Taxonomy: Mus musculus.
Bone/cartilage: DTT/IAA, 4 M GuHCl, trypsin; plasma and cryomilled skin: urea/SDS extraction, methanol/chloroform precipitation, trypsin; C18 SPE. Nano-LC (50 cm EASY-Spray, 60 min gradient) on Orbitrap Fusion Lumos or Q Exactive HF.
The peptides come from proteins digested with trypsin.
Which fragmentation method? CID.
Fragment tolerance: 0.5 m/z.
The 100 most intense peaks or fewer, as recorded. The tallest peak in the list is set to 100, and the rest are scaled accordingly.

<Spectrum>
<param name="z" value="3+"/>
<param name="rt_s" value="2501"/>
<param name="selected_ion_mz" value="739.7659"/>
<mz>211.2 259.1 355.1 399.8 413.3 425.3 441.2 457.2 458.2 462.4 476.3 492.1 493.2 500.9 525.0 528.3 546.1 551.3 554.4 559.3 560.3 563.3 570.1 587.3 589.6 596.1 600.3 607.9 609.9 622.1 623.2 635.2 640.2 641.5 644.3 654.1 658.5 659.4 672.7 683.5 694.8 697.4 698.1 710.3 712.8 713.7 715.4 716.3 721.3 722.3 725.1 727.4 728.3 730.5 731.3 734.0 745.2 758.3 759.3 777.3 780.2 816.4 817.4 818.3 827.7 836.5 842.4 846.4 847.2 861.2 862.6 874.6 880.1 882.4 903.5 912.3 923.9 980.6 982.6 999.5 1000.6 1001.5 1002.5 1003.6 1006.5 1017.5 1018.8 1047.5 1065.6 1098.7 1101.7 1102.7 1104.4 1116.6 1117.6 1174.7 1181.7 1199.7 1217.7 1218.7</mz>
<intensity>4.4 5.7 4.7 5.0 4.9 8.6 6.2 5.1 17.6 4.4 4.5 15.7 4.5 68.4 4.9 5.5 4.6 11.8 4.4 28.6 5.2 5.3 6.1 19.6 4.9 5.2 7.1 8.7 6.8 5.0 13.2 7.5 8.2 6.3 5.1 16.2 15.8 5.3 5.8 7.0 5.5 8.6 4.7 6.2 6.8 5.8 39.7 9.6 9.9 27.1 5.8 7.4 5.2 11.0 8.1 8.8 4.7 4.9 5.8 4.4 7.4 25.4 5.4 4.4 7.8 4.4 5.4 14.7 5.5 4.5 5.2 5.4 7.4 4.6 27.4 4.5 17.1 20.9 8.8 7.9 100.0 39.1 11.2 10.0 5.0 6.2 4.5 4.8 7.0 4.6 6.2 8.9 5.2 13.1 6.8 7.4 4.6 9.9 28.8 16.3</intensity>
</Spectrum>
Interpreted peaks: b2 at 259.1, y4-H2O at 413.3, b4-H2O at 441.2, y11(2+) at 500.9, b5 at 546.1, y12(2+) at 551.3, b10(2+) at 559.3, y6 at 587.3, y13(2+) at 607.9, y20(3+) at 654.1, y7 at 658.5, y8-H2O at 697.4, y8 at 715.4, y8+i at 716.3, precursor-H2O(3+) at 734.0, y9 or b16(2+) at 816.4, y18(2+) at 880.1, y10 at 903.5, y19(2+) at 923.9, y20(2+) at 980.6, y11-H2O at 982.6, y11 at 1000.6, y11+i at 1001.5, y12 at 1101.7, b10 at 1116.6, b10+i at 1117.6, b11 at 1217.7, b11+i at 1218.7
Possible peptides:
  EELSSLK(+6)PILTPSTGAGVGSK(+6)K(+6) (0.99)
Mods: a heavy SILAC label on K7, a heavy SILAC label on K21 and a heavy SILAC label on K22; Molecular formula: C78[13C]18H167N25O33; Precursor mass error: -0.1 ppm; Intensity explained: 54%; Bond coverage: 11 of 21; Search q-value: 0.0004; Neutral mass: 2216.276 Da; Residues whose order the peaks leave open: L6-I9, S13-T14, G17-K22